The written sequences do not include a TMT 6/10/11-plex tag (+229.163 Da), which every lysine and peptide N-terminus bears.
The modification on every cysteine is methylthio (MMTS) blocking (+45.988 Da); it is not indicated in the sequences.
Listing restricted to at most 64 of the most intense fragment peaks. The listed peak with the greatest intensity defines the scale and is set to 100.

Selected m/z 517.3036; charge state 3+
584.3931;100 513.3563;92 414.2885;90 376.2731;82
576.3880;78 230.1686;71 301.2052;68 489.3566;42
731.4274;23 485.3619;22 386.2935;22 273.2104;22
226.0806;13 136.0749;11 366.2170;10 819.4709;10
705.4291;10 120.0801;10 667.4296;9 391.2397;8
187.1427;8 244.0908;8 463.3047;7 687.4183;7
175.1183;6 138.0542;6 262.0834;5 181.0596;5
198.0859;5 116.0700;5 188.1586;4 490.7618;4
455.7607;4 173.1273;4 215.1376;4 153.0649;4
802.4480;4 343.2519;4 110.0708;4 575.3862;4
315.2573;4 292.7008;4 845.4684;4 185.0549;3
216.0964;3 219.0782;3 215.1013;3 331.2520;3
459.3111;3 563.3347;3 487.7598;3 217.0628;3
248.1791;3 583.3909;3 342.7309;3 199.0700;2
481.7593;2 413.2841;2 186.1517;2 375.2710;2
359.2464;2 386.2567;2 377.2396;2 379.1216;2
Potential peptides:
#1 ALVAM[Oxidation]NESLK - 0.99
PTMs: oxidation on M5 | Formula: C62[13C]8H122N14[15N]2O20S | Calculated mass: 1548.8951 Da | Error: -4.0 ppm | Bonds covered: 9 of 9 | Measured neutral mass: 1548.889 Da | Residues the ladder does not order: none
Assigned peaks: 584.3931 b4 | 513.3563 b3 | 414.2885 b2 | 376.2731 y1 | 576.3880 y3 | 230.1686 cleaved tag | 301.2052 b1 | 489.3566 y2 | 731.4274 b5 | 485.3619 a3 | 386.2935 a2 | 273.2104 a1 | 226.0806 internal-NE-H2O | 819.4709 y5 | 705.4291 y4 | 667.4296 b5-CH4SO | 244.0908 internal-NE | 687.4183 y4-H2O | 262.0834 internal-M[Oxidation]N | 802.4480 y5-NH3 | 845.4684 b6 | 216.0964 internal-NE-CO | 219.0782 internal-AM[Oxidation] | 359.2464 y1-NH3

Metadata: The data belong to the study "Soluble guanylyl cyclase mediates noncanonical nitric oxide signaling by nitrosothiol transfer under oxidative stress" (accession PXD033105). The study's record names Mus musculus and Rattus norvegicus. The peptides result from digestion with trypsin. Acquired on Q Exactive HF.